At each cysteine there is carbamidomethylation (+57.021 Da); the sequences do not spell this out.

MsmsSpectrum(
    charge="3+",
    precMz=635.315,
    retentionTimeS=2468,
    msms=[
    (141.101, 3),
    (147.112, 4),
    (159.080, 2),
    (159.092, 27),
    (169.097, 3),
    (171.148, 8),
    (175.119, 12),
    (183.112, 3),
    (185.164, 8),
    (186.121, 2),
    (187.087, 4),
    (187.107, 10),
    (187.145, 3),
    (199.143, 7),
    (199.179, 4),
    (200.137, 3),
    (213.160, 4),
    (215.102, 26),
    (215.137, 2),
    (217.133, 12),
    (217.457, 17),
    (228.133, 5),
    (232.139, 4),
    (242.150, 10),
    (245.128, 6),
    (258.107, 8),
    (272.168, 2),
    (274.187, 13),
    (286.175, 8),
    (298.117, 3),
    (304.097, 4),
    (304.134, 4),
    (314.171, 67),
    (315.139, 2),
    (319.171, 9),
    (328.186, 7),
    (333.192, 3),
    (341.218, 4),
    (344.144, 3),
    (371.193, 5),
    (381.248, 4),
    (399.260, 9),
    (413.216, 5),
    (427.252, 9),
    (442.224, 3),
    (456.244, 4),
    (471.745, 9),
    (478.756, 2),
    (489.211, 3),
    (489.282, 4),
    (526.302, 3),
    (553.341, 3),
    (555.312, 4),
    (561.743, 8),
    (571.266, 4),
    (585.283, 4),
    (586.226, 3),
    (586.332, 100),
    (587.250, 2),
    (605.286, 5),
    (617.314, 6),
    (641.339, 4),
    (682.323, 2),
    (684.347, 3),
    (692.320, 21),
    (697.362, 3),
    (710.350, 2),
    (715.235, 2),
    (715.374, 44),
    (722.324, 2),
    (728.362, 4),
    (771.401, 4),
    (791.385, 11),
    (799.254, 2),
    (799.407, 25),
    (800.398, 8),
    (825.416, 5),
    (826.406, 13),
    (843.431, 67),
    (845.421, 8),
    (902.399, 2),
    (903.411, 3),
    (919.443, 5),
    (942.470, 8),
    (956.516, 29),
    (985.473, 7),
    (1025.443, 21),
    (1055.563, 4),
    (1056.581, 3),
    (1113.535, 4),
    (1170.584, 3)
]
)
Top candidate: RGALQDSAWQVSSEDVR
ID confidence: 0.99
Chemical formula: C79H126N26O29
Monoisotopic mass: 1902.9184 Da
Share of listed intensity explained: 17%
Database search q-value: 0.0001
Source protein: LAS1 like ribosome biosis factor (LAS1L, A0AAA9SQQ3)
What each peak is:
159.092,imm. W
175.119,y(1)
274.187,y(2)
526.302,b(5)
605.286,y(5)
641.339,b(6)
692.320,y(6)
710.350,b(7)-H2O
728.362,b(7)
791.385,y(7)
799.407,b(8)
919.443,y(8)
985.473,b(9)
1113.535,b(10)
Likely interfering peptide: VDVIQEPGLSGR, charge 2, m/z 635.34; its peaks: b(2) 215.102, y(2) 232.139, b(3) 314.171, y(3) 319.171, b(4) 427.252, b(5) 555.312, y(6) 586.332, y(7) 715.374, y(8) 843.431, y(9) 956.516

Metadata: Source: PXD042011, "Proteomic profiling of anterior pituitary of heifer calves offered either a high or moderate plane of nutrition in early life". The sample was prepared from Bos taurus. Sample conditions: material: anterior pituitary; treatment: high plane of nutrition; time: 21 weeks of age. Proteolysis: trypsin. Recorded with HCD fragmentation (instrument: Q Exactive HF).